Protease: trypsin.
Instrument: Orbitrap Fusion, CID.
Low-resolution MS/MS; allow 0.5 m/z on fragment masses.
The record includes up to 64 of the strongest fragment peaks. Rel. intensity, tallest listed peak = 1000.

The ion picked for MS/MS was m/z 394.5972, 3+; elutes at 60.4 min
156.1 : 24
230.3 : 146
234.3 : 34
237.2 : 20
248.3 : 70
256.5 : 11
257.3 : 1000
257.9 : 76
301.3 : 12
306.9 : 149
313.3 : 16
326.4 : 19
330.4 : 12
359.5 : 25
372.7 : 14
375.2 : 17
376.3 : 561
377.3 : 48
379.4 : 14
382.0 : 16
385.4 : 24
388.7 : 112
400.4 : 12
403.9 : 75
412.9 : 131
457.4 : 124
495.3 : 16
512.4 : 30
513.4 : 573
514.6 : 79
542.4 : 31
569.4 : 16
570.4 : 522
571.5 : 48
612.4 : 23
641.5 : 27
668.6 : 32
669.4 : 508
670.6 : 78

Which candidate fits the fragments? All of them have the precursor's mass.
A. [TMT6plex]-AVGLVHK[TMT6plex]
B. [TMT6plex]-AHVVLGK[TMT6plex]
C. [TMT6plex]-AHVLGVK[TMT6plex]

[TMT6plex]-AVGLVHK[TMT6plex], listed as A. Matching the b and y ions to the spectrum gives 11 for A, 5 for B and 4 for C.

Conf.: 0.99
Identified fragments:
ion	m/z
y2^2	257.3
y3^2	306.9
y1	376.3
y1 isotope	377.3
parent-H2O^3	388.7
b6^2	403.9
b3	457.4
y2	513.4
y2 isotope	514.6
b4	570.4
b4 isotope	571.5
y3	612.4
b5	669.4
b5 isotope	670.6